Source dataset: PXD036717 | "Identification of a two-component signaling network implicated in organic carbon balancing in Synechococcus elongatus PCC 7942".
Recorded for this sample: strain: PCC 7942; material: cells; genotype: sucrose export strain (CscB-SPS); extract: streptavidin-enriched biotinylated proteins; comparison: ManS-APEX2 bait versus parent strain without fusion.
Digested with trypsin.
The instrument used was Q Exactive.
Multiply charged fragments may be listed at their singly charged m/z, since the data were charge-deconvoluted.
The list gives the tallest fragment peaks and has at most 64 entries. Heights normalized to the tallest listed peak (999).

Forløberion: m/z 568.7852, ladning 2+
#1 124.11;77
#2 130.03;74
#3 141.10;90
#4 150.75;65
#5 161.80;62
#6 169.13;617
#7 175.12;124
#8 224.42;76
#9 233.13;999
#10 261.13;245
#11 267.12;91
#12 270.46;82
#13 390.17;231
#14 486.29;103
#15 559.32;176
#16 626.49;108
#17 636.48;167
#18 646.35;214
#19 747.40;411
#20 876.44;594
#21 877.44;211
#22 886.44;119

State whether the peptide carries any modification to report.
Yes, it has oxidation on M1.

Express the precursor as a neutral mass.
1135.556 Da, where the mass equals 2 times (m/z − 1.00728).

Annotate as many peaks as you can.
y1 (175.12), y5 (559.32), y6 (646.35), y7 (747.40), y8 (876.44), b2 (261.13), b3 (390.17), a2 (233.13)

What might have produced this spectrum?
* M[+15.9949]IETSGVVER 0.99

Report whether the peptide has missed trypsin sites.
There are none.

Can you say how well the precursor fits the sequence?
That is an error of +1.3 ppm, since the calculated m/z is 568.7844.